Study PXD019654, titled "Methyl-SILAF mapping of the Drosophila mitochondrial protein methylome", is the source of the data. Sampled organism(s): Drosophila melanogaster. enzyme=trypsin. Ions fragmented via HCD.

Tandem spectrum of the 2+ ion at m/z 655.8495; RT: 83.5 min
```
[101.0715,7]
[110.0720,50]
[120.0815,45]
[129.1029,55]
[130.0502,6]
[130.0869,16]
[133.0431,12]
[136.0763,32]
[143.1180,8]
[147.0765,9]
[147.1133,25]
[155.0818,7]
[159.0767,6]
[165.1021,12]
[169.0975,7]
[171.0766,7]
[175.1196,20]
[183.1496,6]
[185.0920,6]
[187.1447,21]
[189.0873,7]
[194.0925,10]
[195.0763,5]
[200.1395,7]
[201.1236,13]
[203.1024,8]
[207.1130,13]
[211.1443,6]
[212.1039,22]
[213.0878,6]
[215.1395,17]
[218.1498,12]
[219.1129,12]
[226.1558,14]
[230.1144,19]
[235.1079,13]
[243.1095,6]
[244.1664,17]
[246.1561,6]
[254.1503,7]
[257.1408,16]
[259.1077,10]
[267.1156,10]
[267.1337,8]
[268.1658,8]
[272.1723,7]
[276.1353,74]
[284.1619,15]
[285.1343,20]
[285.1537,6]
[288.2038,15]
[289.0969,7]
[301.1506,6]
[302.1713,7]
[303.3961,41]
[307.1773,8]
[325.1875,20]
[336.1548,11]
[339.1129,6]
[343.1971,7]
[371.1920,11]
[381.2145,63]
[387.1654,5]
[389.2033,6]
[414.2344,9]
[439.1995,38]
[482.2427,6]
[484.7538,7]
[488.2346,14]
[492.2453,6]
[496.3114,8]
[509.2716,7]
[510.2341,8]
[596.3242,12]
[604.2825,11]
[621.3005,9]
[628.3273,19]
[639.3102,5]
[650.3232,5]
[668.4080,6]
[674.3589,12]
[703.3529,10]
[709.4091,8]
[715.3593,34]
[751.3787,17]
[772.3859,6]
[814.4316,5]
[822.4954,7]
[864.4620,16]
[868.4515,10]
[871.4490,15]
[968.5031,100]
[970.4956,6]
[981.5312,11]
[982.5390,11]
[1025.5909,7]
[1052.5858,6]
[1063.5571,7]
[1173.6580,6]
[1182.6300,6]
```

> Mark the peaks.
968.5031 (y10) | 381.2145 (internal-VSPP) | 715.3593 (y7) | 212.1039 (b2-18) | 325.1875 (b3-18) | 175.1196 (y1) | 230.1144 (b2) | 628.3273 (y6) | 871.4490 (y9) | 284.1619 (internal-VSP) | 268.1658 (internal-LPG) | 343.1971 (b3) | 101.0715 (a1) | 254.1503 (internal-PGV) | 484.7538 (y10^2) | 213.0878 (b2-17) | 246.1561 (y2) | 1182.6300 (y12) | 814.4316 (y8)

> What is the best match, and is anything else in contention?
QTLPGVSPPGMAR
How sure: 0.99

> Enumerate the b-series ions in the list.
b2 and b3.